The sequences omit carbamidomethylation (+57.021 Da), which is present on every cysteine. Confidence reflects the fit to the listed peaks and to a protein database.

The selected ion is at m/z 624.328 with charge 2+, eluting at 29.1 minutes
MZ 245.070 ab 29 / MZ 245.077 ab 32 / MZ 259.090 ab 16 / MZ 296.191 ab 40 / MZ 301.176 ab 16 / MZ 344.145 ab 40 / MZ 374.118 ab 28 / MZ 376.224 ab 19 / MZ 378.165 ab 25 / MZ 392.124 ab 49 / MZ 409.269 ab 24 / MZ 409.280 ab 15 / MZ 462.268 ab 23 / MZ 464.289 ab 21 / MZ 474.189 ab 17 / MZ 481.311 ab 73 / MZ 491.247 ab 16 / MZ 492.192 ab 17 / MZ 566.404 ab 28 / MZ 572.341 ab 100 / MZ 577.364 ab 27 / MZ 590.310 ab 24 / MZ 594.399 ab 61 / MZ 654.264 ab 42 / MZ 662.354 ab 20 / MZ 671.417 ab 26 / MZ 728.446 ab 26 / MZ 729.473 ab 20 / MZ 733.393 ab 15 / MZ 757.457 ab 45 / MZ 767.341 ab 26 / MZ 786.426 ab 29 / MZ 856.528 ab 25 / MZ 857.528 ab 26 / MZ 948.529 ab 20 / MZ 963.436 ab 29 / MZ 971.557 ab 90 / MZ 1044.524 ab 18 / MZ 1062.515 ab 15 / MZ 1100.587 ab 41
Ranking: {"GKPVVIYVDEE": "99%"}
PTMs: none | Calculated monoisotopic mass: 1246.6445 Da | Bonds covered: 7 of 10 | Species: Caulobacter vibrioides | Measured neutral mass: 1246.641 Da | Termini: one end was not made by the enzyme
Peak annotations: 245.077 [internal DE]; 259.090 [y2-H2O]; 344.145 [internal VDE]; 374.118 [y3-H2O]; 376.224 [internal VIY]; 378.165 [internal YVD]; 392.124 [y3]; 409.280 [internal PVVI]; 464.289 [b5-NH3]; 481.311 [b5]; 491.247 [internal IYVD]; 566.404 [a6]; 572.341 [internal PVVIY]; 577.364 [b6-NH3]; 594.399 [b6]; 654.264 [y5]; 757.457 [b7]; 767.341 [y6]; 856.528 [b8]; 857.528 [b8 iso1]; 971.557 [b9]; 1044.524 [y9-H2O]; 1062.515 [y9]; 1100.587 [b10]

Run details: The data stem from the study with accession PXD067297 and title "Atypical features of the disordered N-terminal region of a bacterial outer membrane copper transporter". Sample organism: Caulobacter vibrioides NA1000. Sample details: strain: NA1000; medium: PYE. Proteolytic enzyme: trypsin. Spectra from timsTOF Pro.